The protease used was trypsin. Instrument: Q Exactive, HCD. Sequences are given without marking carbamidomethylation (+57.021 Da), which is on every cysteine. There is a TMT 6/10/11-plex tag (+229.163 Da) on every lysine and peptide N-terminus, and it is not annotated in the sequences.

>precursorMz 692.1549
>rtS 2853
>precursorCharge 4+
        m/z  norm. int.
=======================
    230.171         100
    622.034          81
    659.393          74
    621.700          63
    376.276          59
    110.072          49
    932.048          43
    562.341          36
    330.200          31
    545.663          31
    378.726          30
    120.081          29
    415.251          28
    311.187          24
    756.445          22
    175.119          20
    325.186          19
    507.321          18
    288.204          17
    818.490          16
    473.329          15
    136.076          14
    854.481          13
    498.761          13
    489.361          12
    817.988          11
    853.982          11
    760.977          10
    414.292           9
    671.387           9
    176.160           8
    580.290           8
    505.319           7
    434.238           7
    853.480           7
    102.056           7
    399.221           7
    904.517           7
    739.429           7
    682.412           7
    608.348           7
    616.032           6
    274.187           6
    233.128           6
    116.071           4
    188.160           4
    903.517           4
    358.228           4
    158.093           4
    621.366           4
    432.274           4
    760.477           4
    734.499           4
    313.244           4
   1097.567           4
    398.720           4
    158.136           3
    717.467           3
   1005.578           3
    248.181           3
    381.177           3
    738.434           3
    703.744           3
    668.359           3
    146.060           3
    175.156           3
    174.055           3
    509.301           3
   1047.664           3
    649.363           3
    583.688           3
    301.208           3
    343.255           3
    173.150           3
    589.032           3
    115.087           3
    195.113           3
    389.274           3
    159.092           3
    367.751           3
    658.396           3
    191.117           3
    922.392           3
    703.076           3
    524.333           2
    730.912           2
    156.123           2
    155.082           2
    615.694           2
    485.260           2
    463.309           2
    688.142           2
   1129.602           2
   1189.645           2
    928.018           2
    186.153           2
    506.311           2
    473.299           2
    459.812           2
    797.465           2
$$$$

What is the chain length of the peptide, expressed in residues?
It has 16 residues.

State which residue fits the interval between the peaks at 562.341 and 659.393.
For a gap of 97.052, the match is proline (P), with residue mass 97.053.

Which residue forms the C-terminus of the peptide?
Lysine, written K.

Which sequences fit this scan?
FKALEKDDLDFPPGEK [firm]

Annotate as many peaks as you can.
E immonium at 102.056, F immonium at 120.081, PG internal at 155.082, PP internal at 195.113, intact tag at 230.171, y_4++ at 330.200, b_2++ at 367.751, y_1 at 376.276, y_5++ at 378.726, PPGE internal at 381.177, b_4++ at 459.812, y_2 at 505.319, b_7+++ at 507.321, b_5++ at 524.333, b_8+++ at 545.663, y_3 at 562.341, b_10+++ at 621.700, b_10+++ 13C at 622.034, y_4 at 659.393, b_12+++ at 703.076, b_2-NH3 at 717.467, b_2 at 734.499, y_5-H2O at 738.434, y_5 at 756.445, b_7++ at 760.477, b_8++ at 817.988, b_8++ 13C at 818.490, y_6 at 903.517, b_10++ at 932.048, b_11++ at 1005.578, b_5 at 1047.664

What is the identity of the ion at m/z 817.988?
The peak at m/z 817.988 belongs to b_8++, i.e. the first 8 residues (FKALEKDD), charge 2+.

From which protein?
SH3 and cysteine-rich domain-containing protein 3 (Stac3, Q8BZ71), residues 254 to 269.